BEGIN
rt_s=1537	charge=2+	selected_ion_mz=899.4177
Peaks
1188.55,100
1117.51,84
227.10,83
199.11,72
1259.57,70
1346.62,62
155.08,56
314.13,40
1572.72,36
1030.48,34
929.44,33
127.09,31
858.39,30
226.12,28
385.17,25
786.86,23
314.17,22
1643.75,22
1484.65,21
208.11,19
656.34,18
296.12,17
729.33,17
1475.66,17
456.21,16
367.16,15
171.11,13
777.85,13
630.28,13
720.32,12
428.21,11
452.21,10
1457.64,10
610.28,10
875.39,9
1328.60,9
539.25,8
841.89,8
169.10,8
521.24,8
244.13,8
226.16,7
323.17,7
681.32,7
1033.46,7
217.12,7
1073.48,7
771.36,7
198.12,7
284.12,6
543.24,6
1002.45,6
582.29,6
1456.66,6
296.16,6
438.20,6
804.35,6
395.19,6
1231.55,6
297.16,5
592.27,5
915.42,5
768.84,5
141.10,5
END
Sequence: GPAPESAASTASDRGEPTP
Confidence in the match: 99%
Could also be: nothing close
Modified residues: none
Bonds covered: 15 of 18
Ions assigned: 217.12: y2 | 314.17: y3 | 656.34: y6 | 771.36: y7 | 858.39: y8 | 929.44: y9 | 1030.48: y10 | 1117.51: y11 | 1188.55: y12 | 1346.62: y14 | 1475.66: y15 | 1572.72: y16 | 786.86: y16(2+) | 1643.75: y17 | 155.08: b2 | 226.12: b3 | 323.17: b4 | 452.21: b5 | 539.25: b6 | 610.28: b7 | 681.32: b8 | 1484.65: b16 | 841.89: b18(2+) | 199.11: y2-H2O | 296.16: y3-H2O | 1328.60: y14-H2O | 1457.64: y15-H2O | 729.33: y15-H2O(2+) | 777.85: y16-H2O(2+) | 208.11: b3-H2O | 521.24: b6-H2O | 592.27: b7-H2O | 127.09: a2 | 198.12: a3 | 582.29: a7 | 1456.66: a16 | 141.10: PA-CO internal | 169.10: PA internal | 227.10: PE internal | 284.12: GEP internal | 296.12: PES-H2O internal | 314.13: PES internal | 385.17: APES internal | 395.19: PAPE internal | 456.21: PESAA internal | 543.24: PESAAS internal

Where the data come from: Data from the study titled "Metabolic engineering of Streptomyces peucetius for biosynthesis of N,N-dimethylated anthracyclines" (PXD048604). The sample analysed here came from Streptomyces peucetius subsp. caesius. The peptides come from proteins digested with trypsin. The peptide ions were fragmented by HCD; the mass spectrometer was Q Exactive HF.